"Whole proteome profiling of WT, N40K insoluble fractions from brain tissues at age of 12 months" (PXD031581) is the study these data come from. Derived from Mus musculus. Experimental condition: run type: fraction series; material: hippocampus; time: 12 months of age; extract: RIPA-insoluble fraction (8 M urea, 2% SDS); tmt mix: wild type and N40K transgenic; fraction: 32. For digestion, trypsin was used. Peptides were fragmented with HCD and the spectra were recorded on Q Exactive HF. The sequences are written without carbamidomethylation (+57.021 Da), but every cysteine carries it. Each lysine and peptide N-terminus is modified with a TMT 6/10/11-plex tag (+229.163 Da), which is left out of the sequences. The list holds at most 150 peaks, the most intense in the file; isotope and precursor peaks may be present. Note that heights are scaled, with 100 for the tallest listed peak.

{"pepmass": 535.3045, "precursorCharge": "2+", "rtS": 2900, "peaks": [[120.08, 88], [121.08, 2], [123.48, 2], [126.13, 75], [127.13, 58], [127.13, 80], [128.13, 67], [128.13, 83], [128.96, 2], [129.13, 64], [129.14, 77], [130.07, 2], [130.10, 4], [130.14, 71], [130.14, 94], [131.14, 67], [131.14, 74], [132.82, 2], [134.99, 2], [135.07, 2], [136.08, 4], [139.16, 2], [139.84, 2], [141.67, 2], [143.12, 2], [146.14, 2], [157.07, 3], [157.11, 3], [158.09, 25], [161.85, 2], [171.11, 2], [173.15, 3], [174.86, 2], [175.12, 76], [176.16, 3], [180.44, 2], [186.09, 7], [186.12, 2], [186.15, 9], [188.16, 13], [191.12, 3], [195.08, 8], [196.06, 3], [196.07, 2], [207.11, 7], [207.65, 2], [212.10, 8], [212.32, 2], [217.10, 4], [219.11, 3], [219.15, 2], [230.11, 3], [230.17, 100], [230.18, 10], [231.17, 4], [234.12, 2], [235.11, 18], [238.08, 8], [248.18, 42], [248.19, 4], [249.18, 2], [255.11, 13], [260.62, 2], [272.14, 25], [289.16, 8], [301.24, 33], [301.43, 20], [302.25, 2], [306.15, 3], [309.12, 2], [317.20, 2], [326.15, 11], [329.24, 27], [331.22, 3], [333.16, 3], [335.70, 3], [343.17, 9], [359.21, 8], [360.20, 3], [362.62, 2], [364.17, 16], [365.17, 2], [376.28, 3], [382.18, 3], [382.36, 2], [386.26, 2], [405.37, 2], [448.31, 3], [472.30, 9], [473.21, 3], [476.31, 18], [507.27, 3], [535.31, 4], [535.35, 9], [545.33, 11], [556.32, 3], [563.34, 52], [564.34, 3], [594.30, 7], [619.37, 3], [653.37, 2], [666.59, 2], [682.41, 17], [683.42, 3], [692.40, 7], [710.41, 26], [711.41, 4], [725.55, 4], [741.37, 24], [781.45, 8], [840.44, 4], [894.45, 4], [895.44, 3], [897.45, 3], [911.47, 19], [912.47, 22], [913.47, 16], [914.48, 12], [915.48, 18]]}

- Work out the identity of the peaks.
  - 120.08: imm. F
- 121.08: imm. F iso1
- 126.13: tag reporter
- 127.13: tag reporter
- 127.13: tag reporter
- 128.13: tag reporter
- 128.13: tag reporter
- 129.13: tag reporter
- 129.14: tag reporter
- 130.14: tag reporter
- 130.14: tag reporter
- 131.14: tag reporter
- 131.14: tag reporter
- 157.11: y1-H2O
- 158.09: y1-NH3
- 175.12: y1
- 186.09: int AN
- 191.12: int FA-CO
- 207.11: int FS-CO
- 217.10: int FS-H2O
- 219.11: int FA
- 230.17: cleaved tag
- 231.17: cleaved tag iso1
- 235.11: int FS
- 272.14: y2-NH3
- 289.16: y2
- 301.24: a1
- 302.25: a1 iso1
- 306.15: int SFA
- 329.24: b1
- 333.16: int FAN
- 343.17: y3-NH3
- 360.20: y3
- 364.17: int FSF-H2O
- 365.17: int FSF-H2O iso1
- 382.18: int FSF
- 448.31: a2
- 476.31: b2
- 507.27: y4
- 535.31: parent²⁺
- 545.33: b3-H2O
- 563.34: b3
- 564.34: b3 iso1
- 594.30: y5
- 682.41: a4
- 683.42: a4 iso1
- 692.40: b4-H2O
- 710.41: b4
- 711.41: b4 iso1
- 741.37: y6
- 781.45: b5

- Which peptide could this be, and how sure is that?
  VFSFANR [99%]

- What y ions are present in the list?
  y1, y2, y3, y4, y5 and y6.

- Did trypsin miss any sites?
  None present.

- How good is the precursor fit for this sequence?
  The theoretical m/z is 535.3032, which gives an error of +2.4 ppm.

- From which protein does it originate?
  Bone morphogenetic protein receptor type-2 (Bmpr2, O35607), residues 231 to 237.